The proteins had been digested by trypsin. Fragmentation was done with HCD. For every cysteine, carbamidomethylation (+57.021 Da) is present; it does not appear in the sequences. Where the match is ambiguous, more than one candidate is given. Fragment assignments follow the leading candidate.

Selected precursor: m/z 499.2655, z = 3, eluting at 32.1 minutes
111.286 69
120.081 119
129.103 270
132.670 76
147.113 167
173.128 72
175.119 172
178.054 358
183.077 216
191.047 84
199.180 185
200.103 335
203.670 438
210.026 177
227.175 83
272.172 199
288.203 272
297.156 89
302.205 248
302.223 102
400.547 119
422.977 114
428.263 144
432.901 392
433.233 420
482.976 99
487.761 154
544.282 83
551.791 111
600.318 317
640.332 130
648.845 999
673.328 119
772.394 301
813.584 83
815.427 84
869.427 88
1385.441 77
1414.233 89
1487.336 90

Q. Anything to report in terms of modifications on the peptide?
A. No modification to report.

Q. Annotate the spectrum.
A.
175.119,y1
272.172,y2
428.263,y4
487.761,y9++
551.791,y10++
400.547,y11+++
648.845,y12++
432.901,y12+++
200.103,b2
297.156,b3
640.332,y12-NH3++
183.077,b2-NH3
120.081,imm(F)
433.233,y12+++ isotope

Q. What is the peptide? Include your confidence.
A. AQPPQAFRGDGVPR
Confidence: very strong